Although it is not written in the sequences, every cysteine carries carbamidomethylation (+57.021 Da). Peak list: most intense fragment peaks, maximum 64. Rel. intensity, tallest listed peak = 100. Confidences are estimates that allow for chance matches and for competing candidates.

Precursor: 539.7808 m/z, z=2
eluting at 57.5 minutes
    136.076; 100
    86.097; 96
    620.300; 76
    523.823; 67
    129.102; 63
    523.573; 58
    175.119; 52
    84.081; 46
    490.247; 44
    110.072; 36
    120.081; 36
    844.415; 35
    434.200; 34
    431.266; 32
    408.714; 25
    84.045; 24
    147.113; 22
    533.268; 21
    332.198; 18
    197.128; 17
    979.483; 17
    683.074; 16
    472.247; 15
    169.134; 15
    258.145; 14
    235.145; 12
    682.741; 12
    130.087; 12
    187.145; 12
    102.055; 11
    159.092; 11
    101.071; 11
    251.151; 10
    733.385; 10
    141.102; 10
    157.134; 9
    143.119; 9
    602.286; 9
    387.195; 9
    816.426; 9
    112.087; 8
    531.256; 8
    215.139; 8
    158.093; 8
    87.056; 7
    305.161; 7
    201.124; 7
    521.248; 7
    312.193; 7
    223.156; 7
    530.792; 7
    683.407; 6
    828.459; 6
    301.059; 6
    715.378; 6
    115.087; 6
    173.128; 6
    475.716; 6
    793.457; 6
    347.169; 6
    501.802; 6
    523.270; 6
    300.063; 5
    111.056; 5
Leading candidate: VYT(-h2o)LSVSGDR
Assignment confidence: 90%
Also possible: none
Modified residues: dehydration on T3
Formula: C47H75N13O16
Calculated monoisotopic mass: 1077.5455 Da
Intensity explained: 45%
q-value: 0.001
Organism: Homo sapiens
Precursor neutral mass: 1077.547 Da
Residues the ladder does not order: G8-D9
Peak identities: 86.10 = imm(L/I) | 112.09 = imm(R-NH3) | 136.08 = imm(Y) | 158.09 = y1-NH3+ | 169.13 = T(-h2o)L-CO internal | 173.13 = LS-CO internal | 175.12 = y1+ | 197.13 = T(-h2o)L internal | 201.12 = LS internal | 235.15 = a2+ | 347.17 = y3+ | 408.71 = y8++ | 434.20 = y4+ | 490.25 = y9++ | 533.27 = y5+ | 602.29 = y6-H2O+ | 620.30 = y6+ | 715.38 = y7-H2O+ | 733.39 = y7+ | 816.43 = y8+ | 979.48 = y9+

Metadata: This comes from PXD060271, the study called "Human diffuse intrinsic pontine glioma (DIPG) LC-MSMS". The sample was prepared from Homo sapiens. Sample conditions: material: cells; extract: anti-Flag immunoprecipitation. Proteins were proteolysed with trypsin. Which instrument and fragmentation? Q Exactive HF and HCD.